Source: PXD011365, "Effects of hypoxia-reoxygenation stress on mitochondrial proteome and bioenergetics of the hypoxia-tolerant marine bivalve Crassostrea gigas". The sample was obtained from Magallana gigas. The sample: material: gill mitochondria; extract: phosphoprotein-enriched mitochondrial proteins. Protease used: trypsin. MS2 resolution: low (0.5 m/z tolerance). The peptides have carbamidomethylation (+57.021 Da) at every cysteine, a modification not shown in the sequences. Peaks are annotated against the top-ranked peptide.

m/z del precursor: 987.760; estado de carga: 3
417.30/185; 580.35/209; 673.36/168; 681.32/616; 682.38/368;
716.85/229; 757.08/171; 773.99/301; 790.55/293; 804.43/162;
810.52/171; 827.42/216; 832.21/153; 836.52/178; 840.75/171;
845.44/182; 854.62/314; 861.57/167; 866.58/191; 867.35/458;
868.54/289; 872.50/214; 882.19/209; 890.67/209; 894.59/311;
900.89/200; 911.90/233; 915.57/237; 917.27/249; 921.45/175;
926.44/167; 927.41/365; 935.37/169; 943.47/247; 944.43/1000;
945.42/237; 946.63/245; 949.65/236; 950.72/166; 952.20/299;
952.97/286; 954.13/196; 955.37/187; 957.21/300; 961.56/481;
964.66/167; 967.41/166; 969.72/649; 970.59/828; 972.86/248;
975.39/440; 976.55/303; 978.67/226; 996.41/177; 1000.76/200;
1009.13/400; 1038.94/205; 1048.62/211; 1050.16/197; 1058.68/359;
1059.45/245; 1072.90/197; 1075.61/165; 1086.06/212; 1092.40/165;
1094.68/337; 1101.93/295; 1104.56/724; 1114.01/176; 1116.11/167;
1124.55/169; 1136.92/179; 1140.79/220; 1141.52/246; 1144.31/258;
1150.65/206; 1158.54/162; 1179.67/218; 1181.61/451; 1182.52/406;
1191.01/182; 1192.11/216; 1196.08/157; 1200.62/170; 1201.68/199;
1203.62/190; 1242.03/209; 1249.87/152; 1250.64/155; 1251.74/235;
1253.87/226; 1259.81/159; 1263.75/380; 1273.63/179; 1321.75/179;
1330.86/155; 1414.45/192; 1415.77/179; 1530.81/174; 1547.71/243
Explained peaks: y3 = 417.30, y4 = 580.35, y5 = 681.32, y12++ = 773.99, y6 = 867.35, y6 iso1 = 868.54, y14++ = 894.59, b8-H2O = 926.44, b8-NH3 = 927.41, b8 = 944.43, b8 iso1 = 945.42, y15++ = 952.20, y7 = 996.41, y16++ = 1009.13, y17++ = 1058.68, y18++ = 1094.68, y8 = 1124.55, y19++ = 1158.54, y9 = 1181.61, y9 iso1 = 1182.52, y21++ = 1259.81
First choice: EQWDSQAVN(deam)DLQDSYGQEWTYNQR - 0.35; else EQWDSQAVNDLQDSYGQEWTYNQR as its M+1 isotope - 0.30; else EQWDSQAVNDLQDSYGQ(deam)EWTYNQR - 0.25; else EQWDSQAVNDLQ(deam)DSYGQEWTYNQR - 0.05
Observed mass: 2960.258 Da